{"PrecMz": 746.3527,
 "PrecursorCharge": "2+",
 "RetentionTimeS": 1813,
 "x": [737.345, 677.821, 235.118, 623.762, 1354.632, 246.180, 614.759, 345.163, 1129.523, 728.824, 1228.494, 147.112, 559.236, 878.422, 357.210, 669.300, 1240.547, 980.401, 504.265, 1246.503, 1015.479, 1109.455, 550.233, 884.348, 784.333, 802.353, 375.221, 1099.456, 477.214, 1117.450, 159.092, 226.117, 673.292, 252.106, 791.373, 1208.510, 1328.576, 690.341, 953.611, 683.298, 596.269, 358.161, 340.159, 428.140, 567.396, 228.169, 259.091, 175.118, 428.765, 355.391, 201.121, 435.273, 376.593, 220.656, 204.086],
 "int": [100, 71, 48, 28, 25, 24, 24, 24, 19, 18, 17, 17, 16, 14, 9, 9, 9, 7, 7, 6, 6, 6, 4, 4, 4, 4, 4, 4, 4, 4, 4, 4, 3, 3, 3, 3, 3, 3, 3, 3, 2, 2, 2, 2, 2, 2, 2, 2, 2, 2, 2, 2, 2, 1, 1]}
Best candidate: HPQNHSTWEEVK
Reliability: 99%
Competing matches: none found
Modified residues: none
Theoretical neutral mass: 1490.6902 Da
Explained intensity: 89%
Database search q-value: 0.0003
Order taken from the database: S6-T7
Assignments:
m/z 147.112: y1
m/z 246.180: y2
m/z 375.221: y3
m/z 504.265: y4
m/z 690.341: y5
m/z 878.422: y7
m/z 1015.479: y8
m/z 1129.523: y9
m/z 1354.632: y11
m/z 677.821: y11^2
m/z 235.118: b2
m/z 477.214: b4
m/z 802.353: b7
m/z 559.236: b9^2
m/z 1246.503: b10
m/z 623.762: b10^2
m/z 673.292: b11^2
m/z 228.169: y2-H2O
m/z 357.210: y3-H2O
m/z 1240.547: y10-NH3
m/z 669.300: y11-NH3^2
m/z 345.163: b3-H2O
m/z 596.269: b5-H2O
m/z 683.298: b6-H2O
m/z 784.333: b7-H2O
m/z 1099.456: b9-H2O
m/z 550.233: b9-H2O^2
m/z 1228.494: b10-H2O
m/z 614.759: b10-H2O^2
m/z 737.345: precursor-H2O^2
m/z 226.117: int PQ
m/z 252.106: int NH
m/z 259.091: int EE
m/z 340.159: int PQN
m/z 358.161: int EEV
m/z 159.092: immonium W

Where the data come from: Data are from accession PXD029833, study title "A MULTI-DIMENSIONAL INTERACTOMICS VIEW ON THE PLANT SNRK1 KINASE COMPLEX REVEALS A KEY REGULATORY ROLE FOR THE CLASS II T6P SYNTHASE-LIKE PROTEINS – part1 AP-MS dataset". Material from Arabidopsis thaliana was analysed. The digesting enzyme was trypsin.